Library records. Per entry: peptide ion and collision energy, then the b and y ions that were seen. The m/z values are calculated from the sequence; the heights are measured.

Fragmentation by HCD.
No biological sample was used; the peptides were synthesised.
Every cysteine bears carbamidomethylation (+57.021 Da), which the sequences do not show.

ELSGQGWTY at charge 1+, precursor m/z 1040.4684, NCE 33
182.081 51 y1
243.134 94 b2
283.129 100 y2
387.187 46 b4
515.246 49 b5
572.267 86 b6
758.347 60 b7
859.394 54 b8

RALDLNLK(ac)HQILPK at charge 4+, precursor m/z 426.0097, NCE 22
147.113 2 y1
228.146 10 b2
228.632 2 b4 2+
244.166 23 y2
285.174 2 b5 2+
340.218 7 y8 3+
341.230 17 b3
357.250 6 y3
368.229 10 y6 2+
378.233 6 y9 3+
415.927 6 y10 3+
453.282 42 y7 2+
456.257 100 b4
509.824 45 y8 2+
566.846 47 y9 2+
569.341 25 b5
598.392 3 y5
623.388 6 y10 2+
672.891 6 b11 2+
680.901 3 y11 2+
683.383 17 b6
735.451 9 y6
905.557 2 y7

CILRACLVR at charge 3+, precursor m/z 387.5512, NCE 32
175.119 17 y1
274.122 2 b2
274.187 5 y2
387.271 7 y3
387.724 17 y6 2+
444.266 100 y7 2+
500.808 34 y8 2+
547.302 5 y4
614.344 7 b5
618.339 13 y5

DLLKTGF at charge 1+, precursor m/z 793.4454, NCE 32
166.086 5 y1
223.108 2 y2
229.118 100 b2
324.155 7 y3
342.202 36 b3
452.250 68 y4
470.297 11 b4
565.334 18 y5
571.345 49 b5
628.366 10 b6
678.419 3 y6

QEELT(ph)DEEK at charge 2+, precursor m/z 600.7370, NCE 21
147.113 29 y1
258.108 27 b2
276.155 27 y2
387.151 10 b3
405.198 11 y3
472.186 21 y7 2+
520.225 28 y4
701.239 100 y5
814.323 42 y6
943.366 29 y7

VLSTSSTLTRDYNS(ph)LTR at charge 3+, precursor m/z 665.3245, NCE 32
175.119 2 y1
213.160 11 b2
300.192 1 b3
603.269 1 y9 2+
659.811 2 y10 2+
710.335 4 y11 2+
753.851 8 y12 2+
797.367 17 y13 2+
833.355 2 y6
847.891 15 y14 2+
891.407 100 y15 2+
947.949 13 y16 2+

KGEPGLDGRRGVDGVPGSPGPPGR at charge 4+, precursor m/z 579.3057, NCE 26
175.119 4 y1
213.627 12 y4 2+
290.664 100 y6 2+
291.666 4 b6 2+
315.166 3 b3
329.193 6 y3
334.180 9 y7 2+
411.217 23 y9 2+
412.219 4 b4
426.246 20 y4
446.569 16 b13 3+
483.267 22 y5
489.262 2 y11 2+
498.599 14 b15 3+
530.950 3 b16 3+
539.957 47 y17 3+
549.957 8 b17 3+
578.968 97 b18 3+
580.320 44 y6
596.309 3 y13 2+
630.326 12 b20 3+
667.352 12 y7
669.350 9 b13 2+
697.352 18 b7
710.366 4 y22 3+
724.374 6 y8
729.374 35 y23 3+
747.395 23 b15 2+
821.426 6 y9
824.432 10 b17 2+
867.948 34 b18 2+
944.985 2 b20 2+
977.516 6 y11

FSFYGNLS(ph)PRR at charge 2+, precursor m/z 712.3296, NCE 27
175.119 49 y1
235.108 25 b2
428.273 100 y3
521.745 15 y8 2+
595.271 90 y4
879.420 80 y7
1042.483 39 y8
1189.551 25 y9

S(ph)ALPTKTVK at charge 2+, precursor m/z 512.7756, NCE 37
147.113 11 y1
239.043 11 b2
246.181 3 y2
337.216 32 y6 2+
347.229 9 y3
352.127 10 b3
393.758 6 y7 2+
475.324 7 y4
576.372 10 y5
673.424 100 y6
786.508 5 y7

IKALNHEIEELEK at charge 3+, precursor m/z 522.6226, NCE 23
147.113 22 y1
276.155 6 y2
339.208 63 b6 2+
389.239 11 y3
403.730 72 b7 2+
445.229 5 y7 2+
460.272 21 b8 2+
513.759 18 y8 2+
518.282 12 y4
524.793 14 b9 2+
540.350 8 b5
589.314 38 b10 2+
645.856 24 b11 2+
647.325 31 y5
677.409 16 b6
710.378 24 b12 2+
726.888 100 y12 2+
760.409 45 y6
806.452 4 b7
889.451 41 y7
1177.621 2 b10

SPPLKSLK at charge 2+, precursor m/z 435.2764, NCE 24
147.113 17 y1
185.092 34 b2
260.197 2 y2
282.145 2 b3
343.234 19 y6 2+
347.229 3 y3
391.760 33 y7 2+
395.229 3 b4
475.324 3 y4
523.324 2 b5
588.408 4 y5
685.461 100 y6
723.440 3 b7

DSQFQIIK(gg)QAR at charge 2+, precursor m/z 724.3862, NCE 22
175.119 29 y1
246.156 25 y2
331.125 28 b3
374.215 44 y3
478.193 32 b4
559.327 35 y8 2+
606.252 44 b5
616.353 81 y4
623.357 26 y9 2+
666.873 37 y10 2+
719.336 67 b6
729.437 100 y5
832.420 30 b7
842.521 71 y6
970.579 77 y7
1117.648 49 y8
1273.654 23 b10